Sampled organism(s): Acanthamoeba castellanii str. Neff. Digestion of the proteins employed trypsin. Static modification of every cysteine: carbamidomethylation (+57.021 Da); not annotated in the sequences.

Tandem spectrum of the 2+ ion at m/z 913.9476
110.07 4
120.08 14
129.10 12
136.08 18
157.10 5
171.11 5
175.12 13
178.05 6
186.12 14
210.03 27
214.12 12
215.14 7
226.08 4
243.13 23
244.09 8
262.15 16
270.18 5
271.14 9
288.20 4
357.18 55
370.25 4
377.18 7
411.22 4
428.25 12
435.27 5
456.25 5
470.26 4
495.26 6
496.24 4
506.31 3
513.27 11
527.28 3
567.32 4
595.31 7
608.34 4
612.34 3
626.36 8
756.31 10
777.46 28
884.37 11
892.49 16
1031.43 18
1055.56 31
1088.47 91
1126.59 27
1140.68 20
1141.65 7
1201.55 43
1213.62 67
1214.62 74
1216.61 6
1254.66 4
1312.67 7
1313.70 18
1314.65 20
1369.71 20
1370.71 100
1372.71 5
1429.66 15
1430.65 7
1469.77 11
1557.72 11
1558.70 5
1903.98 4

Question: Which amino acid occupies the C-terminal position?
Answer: Arginine, symbol R.

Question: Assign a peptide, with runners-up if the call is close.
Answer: {"GVLGADLLGFQTYDDSR": "99%"}

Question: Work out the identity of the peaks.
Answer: 120.08 (immonium F) | 129.10 (a2+) | 136.08 (immonium Y) | 157.10 (b2+) | 175.12 (y1+) | 244.09 (int. GAD) | 262.15 (y2+) | 270.18 (b3+) | 357.18 (int. LGAD) | 377.18 (y3+) | 495.26 (b6-H2O+) | 513.27 (b6+) | 608.34 (b7-H2O+) | 626.36 (b7+) | 756.31 (y6+) | 884.37 (y7+) | 1031.43 (y8+) | 1088.47 (y9+) | 1201.55 (y10+) | 1314.65 (y11+) | 1429.66 (y12+) | 1557.72 (y14+)

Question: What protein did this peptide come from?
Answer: Trehalosephosphatase (ACA1_112850, L8H469), residues 251 to 267.

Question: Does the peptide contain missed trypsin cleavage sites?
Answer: None were missed.

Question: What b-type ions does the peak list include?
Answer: b2, b3, b6 and b7.

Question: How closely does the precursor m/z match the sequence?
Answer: The m/z calculates to 913.9496, so the error is -2.2 ppm.